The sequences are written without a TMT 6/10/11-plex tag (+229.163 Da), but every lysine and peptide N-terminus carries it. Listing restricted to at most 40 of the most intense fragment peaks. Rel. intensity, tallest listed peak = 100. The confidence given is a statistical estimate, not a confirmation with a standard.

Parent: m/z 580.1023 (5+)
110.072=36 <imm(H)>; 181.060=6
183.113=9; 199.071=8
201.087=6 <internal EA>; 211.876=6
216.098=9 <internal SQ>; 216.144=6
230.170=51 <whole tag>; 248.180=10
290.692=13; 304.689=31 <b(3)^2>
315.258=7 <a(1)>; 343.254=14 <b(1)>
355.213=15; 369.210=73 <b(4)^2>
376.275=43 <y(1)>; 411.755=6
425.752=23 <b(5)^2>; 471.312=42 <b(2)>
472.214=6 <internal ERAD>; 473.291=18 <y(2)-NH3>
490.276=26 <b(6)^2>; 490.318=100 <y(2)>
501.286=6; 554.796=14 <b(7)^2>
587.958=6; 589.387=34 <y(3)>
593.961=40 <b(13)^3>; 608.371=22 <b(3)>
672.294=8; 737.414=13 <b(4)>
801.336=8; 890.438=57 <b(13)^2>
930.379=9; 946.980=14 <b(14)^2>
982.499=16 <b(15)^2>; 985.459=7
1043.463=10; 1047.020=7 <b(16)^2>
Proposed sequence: LQHELEEAEERADIAESQVNK (weak); or IQHELEEAEERADIAESQVNK (weak)
These differ only by I and L, which have the same mass.

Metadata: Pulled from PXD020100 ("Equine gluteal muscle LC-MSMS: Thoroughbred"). The origin of the sample is Equus caballus. The study asks which muscle proteins and pathways underlie susceptibility to recurrent exertional rhabdomyolysis in Thoroughbred racehorses. Gluteus medius biopsies from race-trained mares taken after exercise were compared between healthy controls and RER-susceptible horses (between episodes) by TMT-labelled quantitative proteomics; dantrolene-treated susceptible horses were studied by RNA-seq. The single deposited run is a merged TMT11 multiplex containing all samples. Enzyme: trypsin. Instrument used: Q Exactive HF.